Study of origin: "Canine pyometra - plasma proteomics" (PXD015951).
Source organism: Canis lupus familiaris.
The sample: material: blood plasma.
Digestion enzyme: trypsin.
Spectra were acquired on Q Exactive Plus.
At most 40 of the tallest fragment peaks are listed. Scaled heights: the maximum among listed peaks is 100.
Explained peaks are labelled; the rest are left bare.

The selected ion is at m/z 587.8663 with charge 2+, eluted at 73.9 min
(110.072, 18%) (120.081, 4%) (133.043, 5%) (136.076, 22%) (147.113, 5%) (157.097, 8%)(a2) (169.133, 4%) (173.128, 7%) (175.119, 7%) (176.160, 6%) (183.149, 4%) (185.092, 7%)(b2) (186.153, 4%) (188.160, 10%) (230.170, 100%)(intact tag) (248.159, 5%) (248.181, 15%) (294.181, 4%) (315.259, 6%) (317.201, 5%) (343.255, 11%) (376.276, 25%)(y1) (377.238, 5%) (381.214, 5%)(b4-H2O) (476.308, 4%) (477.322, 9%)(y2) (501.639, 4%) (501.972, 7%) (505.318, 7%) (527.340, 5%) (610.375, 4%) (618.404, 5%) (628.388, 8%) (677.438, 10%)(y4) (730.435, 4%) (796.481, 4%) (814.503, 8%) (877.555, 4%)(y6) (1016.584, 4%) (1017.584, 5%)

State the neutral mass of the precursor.
1173.718 Da, obtained as 2 × (m/z − 1.00728).

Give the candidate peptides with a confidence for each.
SPITVSITK(tmt) (confidence 99%)

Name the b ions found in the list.
b2.

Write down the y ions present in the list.
y1, y2, y4 and y6.

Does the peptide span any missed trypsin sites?
Zero.